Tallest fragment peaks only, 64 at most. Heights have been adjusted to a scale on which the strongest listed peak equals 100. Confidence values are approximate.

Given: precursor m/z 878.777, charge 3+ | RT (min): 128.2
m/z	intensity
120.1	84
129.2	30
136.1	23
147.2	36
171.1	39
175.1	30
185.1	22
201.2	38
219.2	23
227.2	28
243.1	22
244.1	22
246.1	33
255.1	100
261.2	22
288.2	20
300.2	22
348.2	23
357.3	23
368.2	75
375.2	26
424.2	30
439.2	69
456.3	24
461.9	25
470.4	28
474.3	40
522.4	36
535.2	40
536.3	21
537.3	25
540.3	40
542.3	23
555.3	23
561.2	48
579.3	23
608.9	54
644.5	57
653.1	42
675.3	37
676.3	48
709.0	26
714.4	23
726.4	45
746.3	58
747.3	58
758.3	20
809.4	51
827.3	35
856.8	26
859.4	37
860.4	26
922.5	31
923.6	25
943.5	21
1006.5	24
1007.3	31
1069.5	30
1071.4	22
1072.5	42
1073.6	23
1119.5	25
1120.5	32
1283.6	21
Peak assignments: y1+ (147.2) | y2+ (246.1) | y3+ (375.2) | y5+ (561.2) | y6+ (675.3) | y7+ (746.3) | y8+ (859.4) | y9+ (1006.5) | y10+ (1119.5) | b2+ (255.1) | b3+ (368.2) | b4+ (439.2) | b5+ (540.3) | b7+ (726.4) | b8+ (827.3) | b10+ (1069.5) | b12++ (644.5) | b13++ (709.0) | b14++ (758.3) | b6-H2O+ (579.3) | b8-H2O+ (809.4) | b9-H2O+ (922.5) | a2+ (227.2) | imm(F) (120.1) | y8+ isotope (860.4)
Possible identities:
1. (+26)-LDIATGETIEFAEVLM(ox)IANGEEVK, probable, 85%
PTMs: an acetaldehyde adduct on the N-terminus and oxidation on M16
Calculated monoisotopic mass: 2633.3146 Da
Intensity explained: 48%
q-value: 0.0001
Neutral mass: 2633.309 Da
Order taken from the database: L1-D2, G6-E7, I9-E10, F11-A12, G20-E21

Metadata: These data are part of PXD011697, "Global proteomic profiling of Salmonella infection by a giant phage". Sample from Salmonella phage SPN3US. Protein digestion was performed with trypsin. Acquired on Orbitrap Fusion Lumos. Fragment tolerance: 0.5 m/z.